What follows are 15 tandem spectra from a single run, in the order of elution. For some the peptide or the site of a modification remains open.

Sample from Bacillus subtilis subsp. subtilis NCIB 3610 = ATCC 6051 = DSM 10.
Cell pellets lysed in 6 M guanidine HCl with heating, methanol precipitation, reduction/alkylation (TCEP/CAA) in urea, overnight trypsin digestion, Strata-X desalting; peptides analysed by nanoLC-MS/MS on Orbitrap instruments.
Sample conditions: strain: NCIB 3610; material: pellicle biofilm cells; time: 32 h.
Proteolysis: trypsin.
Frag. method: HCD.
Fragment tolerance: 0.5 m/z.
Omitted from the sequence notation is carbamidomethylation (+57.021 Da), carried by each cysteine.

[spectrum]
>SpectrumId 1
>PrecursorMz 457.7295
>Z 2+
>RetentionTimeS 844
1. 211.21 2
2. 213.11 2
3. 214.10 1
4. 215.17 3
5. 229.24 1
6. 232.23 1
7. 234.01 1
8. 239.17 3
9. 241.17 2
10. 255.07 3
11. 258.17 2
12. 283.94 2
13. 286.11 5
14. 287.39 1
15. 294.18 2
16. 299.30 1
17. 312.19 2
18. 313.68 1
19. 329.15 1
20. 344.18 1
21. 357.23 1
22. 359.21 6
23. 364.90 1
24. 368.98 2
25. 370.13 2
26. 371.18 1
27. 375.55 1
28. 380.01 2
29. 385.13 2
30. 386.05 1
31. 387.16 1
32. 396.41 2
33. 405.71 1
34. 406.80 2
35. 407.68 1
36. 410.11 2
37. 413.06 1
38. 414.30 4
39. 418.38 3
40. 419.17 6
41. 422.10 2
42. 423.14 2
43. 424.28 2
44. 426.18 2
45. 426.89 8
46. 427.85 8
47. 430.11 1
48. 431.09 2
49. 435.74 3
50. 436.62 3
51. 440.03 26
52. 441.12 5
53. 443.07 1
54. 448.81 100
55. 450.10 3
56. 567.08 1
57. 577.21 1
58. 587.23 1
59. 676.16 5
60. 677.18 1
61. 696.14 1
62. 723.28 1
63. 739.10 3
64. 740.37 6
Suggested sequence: not identified
Measured neutral mass: 913.444 Da

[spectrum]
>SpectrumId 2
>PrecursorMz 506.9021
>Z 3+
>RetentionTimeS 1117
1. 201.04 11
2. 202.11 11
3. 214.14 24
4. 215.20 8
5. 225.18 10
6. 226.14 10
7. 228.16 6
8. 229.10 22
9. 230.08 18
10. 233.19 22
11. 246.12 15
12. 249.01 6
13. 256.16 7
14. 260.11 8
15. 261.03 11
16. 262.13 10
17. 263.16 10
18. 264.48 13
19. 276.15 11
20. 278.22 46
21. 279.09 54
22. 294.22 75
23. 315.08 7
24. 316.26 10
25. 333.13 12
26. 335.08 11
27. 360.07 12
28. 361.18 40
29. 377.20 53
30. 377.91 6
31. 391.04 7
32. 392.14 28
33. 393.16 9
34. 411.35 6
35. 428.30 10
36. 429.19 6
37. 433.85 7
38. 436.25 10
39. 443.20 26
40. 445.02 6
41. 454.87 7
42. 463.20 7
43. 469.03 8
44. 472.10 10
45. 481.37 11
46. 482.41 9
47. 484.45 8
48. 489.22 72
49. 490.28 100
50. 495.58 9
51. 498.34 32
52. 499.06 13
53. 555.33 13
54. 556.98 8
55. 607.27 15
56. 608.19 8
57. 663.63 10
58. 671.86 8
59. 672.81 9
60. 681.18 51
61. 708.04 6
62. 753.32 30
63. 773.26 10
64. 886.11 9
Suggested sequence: no peptide assigned
Measured neutral mass: 1517.684 Da

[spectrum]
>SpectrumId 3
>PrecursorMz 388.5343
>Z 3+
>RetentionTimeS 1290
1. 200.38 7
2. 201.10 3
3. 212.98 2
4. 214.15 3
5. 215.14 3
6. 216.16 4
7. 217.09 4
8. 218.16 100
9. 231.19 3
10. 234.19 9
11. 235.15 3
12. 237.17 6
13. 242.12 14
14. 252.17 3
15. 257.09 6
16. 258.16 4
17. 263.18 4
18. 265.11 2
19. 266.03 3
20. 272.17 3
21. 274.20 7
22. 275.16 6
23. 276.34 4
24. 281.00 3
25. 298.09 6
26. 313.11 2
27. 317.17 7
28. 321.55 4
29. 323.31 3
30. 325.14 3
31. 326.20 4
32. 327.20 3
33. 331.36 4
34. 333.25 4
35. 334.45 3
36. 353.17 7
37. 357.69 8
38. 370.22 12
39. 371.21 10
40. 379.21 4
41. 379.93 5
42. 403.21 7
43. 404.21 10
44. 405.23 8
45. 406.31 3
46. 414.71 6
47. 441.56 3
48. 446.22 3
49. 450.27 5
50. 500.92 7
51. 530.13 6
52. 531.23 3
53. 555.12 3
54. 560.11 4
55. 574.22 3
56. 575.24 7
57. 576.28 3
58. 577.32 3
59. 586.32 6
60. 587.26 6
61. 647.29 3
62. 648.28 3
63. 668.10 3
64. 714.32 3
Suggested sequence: unknown
Measured neutral mass: 1162.581 Da

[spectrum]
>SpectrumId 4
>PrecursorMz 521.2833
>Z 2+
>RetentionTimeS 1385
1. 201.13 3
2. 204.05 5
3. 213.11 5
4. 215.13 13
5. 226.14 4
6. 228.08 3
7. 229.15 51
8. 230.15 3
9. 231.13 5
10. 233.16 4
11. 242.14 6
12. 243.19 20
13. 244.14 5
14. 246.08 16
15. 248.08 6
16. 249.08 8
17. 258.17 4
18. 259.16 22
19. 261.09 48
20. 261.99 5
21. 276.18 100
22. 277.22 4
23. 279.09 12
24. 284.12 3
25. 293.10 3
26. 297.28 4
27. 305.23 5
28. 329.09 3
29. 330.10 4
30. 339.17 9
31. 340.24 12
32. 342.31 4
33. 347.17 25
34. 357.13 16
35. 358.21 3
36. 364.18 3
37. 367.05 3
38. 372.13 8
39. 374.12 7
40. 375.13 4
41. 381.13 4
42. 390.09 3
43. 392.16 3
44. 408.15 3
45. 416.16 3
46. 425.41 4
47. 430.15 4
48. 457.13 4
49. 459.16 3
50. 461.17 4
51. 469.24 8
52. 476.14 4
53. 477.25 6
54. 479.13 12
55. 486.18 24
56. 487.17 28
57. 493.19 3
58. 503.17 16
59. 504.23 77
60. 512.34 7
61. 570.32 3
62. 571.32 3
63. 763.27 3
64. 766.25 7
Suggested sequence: IPKEINAEQ
Estimated probability: 0.50
Measured neutral mass: 1040.552 Da
What each peak is:
y2-NH3	259.16
y2	276.18
y3-H2O	329.09
y3-NH3	330.10
b3	339.17
y3	347.17
y4	461.17

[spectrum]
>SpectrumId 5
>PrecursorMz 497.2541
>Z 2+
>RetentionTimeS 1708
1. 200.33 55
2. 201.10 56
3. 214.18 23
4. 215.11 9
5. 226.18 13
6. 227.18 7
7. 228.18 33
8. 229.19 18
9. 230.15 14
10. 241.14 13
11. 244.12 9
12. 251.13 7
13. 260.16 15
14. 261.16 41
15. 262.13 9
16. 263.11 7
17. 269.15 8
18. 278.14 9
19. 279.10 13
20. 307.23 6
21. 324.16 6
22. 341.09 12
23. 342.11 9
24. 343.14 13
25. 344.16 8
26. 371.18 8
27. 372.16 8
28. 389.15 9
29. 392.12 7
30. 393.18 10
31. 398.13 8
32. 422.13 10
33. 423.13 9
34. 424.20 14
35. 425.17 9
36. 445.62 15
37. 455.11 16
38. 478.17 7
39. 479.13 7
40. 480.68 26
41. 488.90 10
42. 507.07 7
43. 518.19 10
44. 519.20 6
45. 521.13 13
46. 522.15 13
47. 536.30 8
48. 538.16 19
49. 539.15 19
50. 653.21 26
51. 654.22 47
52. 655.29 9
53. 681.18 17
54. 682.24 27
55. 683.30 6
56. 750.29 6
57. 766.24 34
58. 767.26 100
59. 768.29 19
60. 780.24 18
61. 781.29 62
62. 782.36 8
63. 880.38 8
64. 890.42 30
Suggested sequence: NLLDNYNK
Estimated probability: 0.75
Measured neutral mass: 992.494 Da
What each peak is:
a2	200.33
b2	228.18
y2-NH3	244.12
y2	261.16
b3-NH3	324.16
b3	341.09
y3	424.20
y4	538.16
y5	653.21
y6	766.24

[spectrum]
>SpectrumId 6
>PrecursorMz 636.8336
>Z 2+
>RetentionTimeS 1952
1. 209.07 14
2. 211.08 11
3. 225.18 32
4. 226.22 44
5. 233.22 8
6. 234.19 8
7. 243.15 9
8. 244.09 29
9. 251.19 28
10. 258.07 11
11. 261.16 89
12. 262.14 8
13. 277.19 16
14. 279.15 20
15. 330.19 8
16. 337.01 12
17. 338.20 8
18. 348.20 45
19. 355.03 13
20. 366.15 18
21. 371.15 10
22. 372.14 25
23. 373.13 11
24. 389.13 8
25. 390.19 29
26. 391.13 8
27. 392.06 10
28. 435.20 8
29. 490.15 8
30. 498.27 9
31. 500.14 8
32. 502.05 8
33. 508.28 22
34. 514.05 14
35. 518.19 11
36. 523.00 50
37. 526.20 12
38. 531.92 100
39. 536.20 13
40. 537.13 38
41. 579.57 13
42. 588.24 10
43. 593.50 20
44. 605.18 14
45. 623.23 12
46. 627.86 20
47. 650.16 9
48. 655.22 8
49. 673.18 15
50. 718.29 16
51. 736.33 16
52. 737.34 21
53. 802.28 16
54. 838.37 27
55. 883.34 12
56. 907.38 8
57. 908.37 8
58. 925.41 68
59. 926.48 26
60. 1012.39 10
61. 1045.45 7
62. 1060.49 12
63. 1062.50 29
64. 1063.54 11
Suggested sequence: unknown
Measured neutral mass: 1271.653 Da

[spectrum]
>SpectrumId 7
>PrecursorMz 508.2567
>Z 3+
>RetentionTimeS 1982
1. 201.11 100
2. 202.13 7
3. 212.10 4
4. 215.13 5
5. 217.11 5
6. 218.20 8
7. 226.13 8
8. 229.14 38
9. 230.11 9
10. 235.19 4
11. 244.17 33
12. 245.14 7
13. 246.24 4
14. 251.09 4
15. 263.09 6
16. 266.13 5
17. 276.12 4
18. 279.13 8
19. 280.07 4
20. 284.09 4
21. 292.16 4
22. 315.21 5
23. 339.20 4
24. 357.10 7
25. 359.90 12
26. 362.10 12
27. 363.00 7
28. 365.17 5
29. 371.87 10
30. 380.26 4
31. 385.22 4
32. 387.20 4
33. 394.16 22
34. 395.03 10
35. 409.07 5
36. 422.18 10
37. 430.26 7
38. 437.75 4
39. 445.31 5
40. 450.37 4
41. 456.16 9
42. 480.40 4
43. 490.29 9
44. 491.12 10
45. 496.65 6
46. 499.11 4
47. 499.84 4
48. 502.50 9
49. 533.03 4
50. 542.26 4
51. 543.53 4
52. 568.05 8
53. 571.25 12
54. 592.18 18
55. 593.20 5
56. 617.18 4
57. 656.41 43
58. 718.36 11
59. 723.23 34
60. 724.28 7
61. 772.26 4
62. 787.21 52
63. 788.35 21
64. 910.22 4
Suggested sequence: unidentified
Measured neutral mass: 1521.748 Da

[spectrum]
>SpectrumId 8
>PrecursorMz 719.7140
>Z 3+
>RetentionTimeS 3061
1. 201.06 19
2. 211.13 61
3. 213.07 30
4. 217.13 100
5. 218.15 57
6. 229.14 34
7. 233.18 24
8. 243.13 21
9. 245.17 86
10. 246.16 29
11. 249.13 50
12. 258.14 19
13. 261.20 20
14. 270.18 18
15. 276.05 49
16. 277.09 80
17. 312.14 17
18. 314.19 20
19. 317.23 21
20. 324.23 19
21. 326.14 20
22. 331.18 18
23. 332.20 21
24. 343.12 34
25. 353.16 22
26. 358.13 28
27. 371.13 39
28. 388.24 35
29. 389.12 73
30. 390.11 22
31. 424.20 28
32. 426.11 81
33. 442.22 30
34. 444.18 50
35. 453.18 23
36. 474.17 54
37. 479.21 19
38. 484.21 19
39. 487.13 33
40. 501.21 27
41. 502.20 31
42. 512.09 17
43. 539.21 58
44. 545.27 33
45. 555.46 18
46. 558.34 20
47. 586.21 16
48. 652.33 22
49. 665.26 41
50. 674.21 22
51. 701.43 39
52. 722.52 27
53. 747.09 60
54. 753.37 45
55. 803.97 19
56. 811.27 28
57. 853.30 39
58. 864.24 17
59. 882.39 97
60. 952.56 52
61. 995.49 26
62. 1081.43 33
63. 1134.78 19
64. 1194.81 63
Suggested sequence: no confident match
Measured neutral mass: 2156.120 Da

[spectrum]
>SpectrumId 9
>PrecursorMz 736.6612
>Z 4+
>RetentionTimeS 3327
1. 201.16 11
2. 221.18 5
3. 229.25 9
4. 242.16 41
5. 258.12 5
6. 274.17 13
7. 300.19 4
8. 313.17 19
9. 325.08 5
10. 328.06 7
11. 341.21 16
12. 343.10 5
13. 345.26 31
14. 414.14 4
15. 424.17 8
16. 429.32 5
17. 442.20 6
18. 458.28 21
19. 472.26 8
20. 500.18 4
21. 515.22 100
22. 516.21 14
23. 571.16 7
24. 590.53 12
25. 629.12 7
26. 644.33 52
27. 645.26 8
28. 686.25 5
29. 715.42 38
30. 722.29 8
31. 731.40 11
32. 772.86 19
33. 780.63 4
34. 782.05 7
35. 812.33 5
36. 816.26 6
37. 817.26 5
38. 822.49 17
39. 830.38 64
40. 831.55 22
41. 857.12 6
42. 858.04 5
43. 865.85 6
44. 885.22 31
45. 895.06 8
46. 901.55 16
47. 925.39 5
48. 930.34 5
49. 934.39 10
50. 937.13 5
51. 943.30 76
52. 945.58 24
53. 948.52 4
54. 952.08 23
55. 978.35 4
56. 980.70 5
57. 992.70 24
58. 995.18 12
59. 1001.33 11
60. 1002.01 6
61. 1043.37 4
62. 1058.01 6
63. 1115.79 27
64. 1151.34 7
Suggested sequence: none found
Measured neutral mass: 2942.616 Da

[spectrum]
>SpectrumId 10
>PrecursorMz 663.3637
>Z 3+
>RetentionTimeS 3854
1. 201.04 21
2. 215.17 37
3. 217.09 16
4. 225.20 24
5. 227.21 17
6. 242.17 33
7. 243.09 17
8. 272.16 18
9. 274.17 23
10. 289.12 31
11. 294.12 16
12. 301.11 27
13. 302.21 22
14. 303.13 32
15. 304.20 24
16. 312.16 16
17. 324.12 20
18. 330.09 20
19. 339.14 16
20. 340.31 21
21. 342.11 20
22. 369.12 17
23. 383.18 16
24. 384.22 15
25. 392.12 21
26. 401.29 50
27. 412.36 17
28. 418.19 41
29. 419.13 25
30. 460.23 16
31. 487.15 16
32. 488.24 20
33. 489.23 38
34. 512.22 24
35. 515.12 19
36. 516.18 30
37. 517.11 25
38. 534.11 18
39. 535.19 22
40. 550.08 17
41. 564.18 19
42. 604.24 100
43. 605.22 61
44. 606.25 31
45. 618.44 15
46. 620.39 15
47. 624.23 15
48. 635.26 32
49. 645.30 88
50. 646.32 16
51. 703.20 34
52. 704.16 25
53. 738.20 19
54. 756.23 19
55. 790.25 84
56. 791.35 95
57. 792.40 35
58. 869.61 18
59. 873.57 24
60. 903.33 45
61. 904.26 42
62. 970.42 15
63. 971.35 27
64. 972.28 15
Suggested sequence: none found
Measured neutral mass: 1987.069 Da

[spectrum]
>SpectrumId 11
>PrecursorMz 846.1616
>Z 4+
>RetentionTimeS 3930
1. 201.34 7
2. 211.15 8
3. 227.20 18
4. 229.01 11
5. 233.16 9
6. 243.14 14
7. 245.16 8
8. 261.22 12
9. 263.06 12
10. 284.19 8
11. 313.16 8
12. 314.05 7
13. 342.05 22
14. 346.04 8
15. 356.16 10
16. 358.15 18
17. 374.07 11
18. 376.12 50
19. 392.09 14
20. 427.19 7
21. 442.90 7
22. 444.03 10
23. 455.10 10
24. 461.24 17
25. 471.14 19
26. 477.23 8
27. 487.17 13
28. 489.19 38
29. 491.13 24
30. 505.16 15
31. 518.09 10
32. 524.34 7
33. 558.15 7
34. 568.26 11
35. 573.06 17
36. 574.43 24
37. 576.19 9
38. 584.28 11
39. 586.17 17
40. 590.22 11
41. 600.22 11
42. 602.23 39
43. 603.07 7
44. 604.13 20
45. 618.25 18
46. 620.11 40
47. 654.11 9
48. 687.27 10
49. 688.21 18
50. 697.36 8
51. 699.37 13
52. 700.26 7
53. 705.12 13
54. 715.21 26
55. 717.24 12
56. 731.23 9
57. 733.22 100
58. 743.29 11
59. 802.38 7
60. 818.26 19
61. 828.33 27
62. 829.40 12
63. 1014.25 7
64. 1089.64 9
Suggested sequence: unassigned
Measured neutral mass: 3380.617 Da

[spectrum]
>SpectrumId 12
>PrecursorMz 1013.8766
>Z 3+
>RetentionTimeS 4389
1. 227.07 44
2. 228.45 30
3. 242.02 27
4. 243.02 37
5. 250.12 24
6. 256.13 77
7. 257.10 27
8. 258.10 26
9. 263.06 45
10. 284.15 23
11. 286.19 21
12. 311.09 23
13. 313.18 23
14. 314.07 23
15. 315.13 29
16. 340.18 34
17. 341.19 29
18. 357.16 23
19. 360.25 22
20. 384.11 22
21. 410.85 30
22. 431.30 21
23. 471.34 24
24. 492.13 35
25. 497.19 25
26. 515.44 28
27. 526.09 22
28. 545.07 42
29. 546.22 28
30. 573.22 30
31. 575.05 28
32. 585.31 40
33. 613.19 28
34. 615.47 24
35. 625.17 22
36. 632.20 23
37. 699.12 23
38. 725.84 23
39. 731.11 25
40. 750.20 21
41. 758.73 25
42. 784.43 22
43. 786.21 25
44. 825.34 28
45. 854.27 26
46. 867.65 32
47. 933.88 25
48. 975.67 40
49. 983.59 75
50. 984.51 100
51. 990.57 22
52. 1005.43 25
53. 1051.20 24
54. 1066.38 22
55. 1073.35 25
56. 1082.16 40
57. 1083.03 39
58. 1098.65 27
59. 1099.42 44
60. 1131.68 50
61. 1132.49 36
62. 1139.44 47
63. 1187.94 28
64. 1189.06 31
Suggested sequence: unassigned
Measured neutral mass: 3038.608 Da

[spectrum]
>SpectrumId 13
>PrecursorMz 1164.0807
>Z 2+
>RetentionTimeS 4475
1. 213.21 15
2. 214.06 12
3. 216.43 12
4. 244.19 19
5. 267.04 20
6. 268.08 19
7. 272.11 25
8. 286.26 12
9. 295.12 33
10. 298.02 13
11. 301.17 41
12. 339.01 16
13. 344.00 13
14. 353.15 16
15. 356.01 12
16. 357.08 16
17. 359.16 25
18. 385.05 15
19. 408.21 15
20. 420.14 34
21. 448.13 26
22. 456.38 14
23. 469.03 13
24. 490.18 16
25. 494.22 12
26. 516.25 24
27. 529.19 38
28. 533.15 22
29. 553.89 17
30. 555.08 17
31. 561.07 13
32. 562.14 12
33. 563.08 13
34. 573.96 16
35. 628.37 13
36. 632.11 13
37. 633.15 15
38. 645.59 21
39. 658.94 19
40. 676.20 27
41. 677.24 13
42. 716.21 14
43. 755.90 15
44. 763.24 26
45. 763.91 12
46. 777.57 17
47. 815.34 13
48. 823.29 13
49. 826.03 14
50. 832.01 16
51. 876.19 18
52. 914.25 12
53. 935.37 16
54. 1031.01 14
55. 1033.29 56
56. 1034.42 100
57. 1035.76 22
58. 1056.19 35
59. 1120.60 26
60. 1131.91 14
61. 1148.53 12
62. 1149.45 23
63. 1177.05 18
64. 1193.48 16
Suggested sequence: WGGFIDGVAEFDPLFFGISPR
Estimated probability: 0.80
Alternative assignments: WGGFIDGIADFDPLFFGISPR, probability 0.15
The fragments do not clearly separate these candidates.
Measured neutral mass: 2326.147 Da
What each peak is (top candidate):
b2	244.19
y2	272.11
b3	301.17
y3	359.16
a4	420.14
b4	448.13
y5	529.19
a5	533.15
b5	561.07
b6 or y6	676.20
y7	823.29
y9	1033.29
y10	1148.53

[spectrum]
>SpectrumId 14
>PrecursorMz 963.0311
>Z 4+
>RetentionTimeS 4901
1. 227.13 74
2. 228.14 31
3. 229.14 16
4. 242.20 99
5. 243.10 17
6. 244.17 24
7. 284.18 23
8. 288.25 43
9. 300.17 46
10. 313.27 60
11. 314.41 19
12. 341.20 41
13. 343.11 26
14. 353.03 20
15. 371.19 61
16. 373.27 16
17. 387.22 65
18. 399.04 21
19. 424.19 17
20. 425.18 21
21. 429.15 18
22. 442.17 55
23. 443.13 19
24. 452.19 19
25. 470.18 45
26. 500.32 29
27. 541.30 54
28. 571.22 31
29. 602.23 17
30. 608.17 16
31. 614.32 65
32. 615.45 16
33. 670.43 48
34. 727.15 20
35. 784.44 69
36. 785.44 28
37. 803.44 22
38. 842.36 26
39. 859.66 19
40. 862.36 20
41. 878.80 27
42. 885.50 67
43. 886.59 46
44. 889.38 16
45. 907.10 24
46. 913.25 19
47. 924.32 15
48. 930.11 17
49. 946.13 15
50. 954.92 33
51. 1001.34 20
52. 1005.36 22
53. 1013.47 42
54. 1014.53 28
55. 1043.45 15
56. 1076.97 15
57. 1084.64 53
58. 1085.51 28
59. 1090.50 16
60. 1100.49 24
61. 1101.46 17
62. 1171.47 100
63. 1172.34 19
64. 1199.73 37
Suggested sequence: no reliable match
Measured neutral mass: 3848.095 Da

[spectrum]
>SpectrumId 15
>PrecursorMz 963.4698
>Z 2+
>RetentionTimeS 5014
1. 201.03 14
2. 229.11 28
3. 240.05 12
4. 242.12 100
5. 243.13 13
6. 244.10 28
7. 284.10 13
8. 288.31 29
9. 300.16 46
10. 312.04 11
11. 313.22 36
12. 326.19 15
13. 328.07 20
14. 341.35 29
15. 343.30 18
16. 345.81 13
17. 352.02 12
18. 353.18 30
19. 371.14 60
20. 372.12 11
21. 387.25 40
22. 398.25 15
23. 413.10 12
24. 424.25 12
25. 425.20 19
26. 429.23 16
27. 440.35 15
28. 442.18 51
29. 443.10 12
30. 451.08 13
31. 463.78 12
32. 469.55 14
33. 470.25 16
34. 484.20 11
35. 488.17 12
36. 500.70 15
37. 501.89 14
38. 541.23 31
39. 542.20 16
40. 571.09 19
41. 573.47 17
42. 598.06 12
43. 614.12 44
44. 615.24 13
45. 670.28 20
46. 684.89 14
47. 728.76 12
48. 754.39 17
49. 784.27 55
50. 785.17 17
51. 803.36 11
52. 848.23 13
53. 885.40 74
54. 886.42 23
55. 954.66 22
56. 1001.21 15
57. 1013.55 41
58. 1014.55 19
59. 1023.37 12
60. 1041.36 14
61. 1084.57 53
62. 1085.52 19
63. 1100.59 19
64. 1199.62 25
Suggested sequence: not identified
Measured neutral mass: 1924.925 Da